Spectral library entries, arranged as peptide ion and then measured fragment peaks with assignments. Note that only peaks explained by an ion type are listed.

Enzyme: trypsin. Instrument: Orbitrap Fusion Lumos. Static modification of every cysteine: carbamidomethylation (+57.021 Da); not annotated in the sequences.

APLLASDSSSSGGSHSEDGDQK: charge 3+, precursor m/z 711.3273
86.0974 339 imm L/I
129.1046 257 y1-H2O+
130.0866 246 y1-NH3+
141.1011 644 a2+
169.1017 681 b2+
227.1747 409 internal LL
258.1432 715 y2-NH3+
275.1769 437 y2+
282.1830 699 b3+
324.2291 262 internal PLL
361.1343 262 internal ASDS
367.2726 837 a4+
395.2530 632 b4+
447.2169 366 y4+
466.3080 350 b5+
668.3494 298 b7+
778.3072 240 y7+
860.3168 327 y18-H2O++
869.3320 491 y18++
915.4009 393 y8+
925.8872 606 y19++
929.3811 316 b20++
929.4232 248 b10+
982.4446 387 y20++
1059.4137 268 y10+
1116.4261 278 y11+
1203.4956 245 y12+
1272.4990 366 y13-H2O+
1464.5522 360 y15+
1666.6458 999 y17+
1737.6155 824 y18+
P(correct): 0.99